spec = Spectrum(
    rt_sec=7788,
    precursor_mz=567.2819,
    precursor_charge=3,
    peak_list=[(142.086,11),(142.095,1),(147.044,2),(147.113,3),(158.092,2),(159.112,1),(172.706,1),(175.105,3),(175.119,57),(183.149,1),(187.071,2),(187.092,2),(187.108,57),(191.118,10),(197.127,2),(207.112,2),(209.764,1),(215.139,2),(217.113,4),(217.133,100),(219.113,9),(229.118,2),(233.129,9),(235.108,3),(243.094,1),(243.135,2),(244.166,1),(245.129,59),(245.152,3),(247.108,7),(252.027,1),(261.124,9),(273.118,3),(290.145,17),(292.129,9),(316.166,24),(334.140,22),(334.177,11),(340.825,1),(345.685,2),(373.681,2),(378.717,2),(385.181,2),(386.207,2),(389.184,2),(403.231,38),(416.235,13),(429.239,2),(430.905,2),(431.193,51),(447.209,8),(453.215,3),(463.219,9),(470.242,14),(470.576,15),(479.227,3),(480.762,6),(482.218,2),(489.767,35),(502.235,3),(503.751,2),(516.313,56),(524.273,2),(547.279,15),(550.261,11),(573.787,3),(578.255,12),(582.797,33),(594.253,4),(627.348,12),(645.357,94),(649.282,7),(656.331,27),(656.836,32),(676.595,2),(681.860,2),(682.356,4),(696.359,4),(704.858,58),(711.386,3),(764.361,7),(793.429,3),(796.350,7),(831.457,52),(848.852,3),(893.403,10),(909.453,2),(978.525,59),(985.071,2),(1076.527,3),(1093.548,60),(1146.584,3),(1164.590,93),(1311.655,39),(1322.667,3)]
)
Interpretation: GAYPFADFK(+58.01)EIIDR - 75%; else other - 25%
Peak labels: y1 at 175.119 | y2 at 290.145 | y3 at 403.231 | y4 at 516.313 | y5 at 645.357 | y6 at 831.457 | y6 2+ at 416.235 | y7 at 978.525 | y7 2+ at 489.767 | y8 at 1093.548 | y8 2+ at 547.279 | y9 at 1164.590 | y9 2+ at 582.797 | y10 at 1311.655 | y10 2+ at 656.331 | y11 2+ at 704.858 | y11 3+ at 470.242 | b3 at 292.129 | b4 at 389.184 | y1-NH3 at 158.092 | y2-NH3 at 273.118 | y3-NH3 at 386.207 | y5-H2O at 627.348 | y7-H2O 2+ at 480.762 | y8-NH3 at 1076.527 | y9-H2O at 1146.584 | y9-H2O 2+ at 573.787 | int(AD) at 187.071 | int(FA-CO) at 191.118 | int(AY-CO) at 207.112 | int(EI-CO) at 215.139 | int(PF-CO) at 217.133 | int(FA) at 219.113 | int(ID) at 229.118 | int(YP-CO) at 233.129 | int(AY) at 235.108 | int(EI) at 243.135 | int(PF) at 245.129 | int(YP) at 261.124 | int(PFA) at 316.166 | int(FAD) at 334.140 | int(FK(+58.01)) at 334.177 | int(PFAD) at 431.193 | int(FK(+58.01)E) at 463.219 | int(AYPF) at 479.227 | int(PFADFK(+58.01)) at 764.361 | y11 3+ iso1 at 470.576 | y10 2+ iso1 at 656.836

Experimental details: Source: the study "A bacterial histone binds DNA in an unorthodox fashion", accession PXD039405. Conditions of this sample: organism: Bdellovibrio bacteriovorus; material: cells; extract: whole cell extract; method: Q Exactive, HCD, 120 min gradient. Cleaved with trypsin. The experiment used HCD for fragmentation.